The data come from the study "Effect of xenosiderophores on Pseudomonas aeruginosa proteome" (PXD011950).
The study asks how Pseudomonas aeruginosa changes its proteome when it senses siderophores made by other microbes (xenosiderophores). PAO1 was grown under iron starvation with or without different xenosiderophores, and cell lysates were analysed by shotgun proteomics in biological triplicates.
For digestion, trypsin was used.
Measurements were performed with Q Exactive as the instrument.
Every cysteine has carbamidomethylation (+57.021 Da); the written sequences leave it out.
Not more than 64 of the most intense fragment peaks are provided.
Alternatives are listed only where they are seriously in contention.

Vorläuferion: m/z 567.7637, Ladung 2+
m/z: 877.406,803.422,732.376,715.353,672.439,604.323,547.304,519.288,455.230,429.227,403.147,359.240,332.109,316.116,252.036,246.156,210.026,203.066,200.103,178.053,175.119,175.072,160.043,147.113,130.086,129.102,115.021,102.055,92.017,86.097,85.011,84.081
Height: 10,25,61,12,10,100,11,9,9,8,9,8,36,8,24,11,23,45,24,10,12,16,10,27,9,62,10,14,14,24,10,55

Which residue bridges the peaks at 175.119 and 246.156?
Difference 71.037, in line with alanine (A) (residue mass 71.037).

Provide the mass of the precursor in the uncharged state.
M = (m/z − 1.00728) × 2 = 1133.513 Da.

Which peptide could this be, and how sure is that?
SDEAQGGMLAR, 0.99

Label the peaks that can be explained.
y1 175.12; y2 246.16; y3 359.24; y5 547.30; y6 604.32; y7 732.38; y8 803.42; b2 203.07; b3 332.11; b4 403.15; y7-NH3 715.35; a2 175.07; int(AQ) 200.10; int(DEA) 316.12; imm(L/I) 86.10; imm(E) 102.06

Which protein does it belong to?
Chromosome partition protein Smc (smc, Q9I3I6), residues 642 to 652.

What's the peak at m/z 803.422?
That's y8 at m/z 803.422, in other words the last 8 residues (AQGGMLAR), charge 1+.

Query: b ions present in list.
b2, b3 and b4.

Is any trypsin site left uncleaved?
No, none.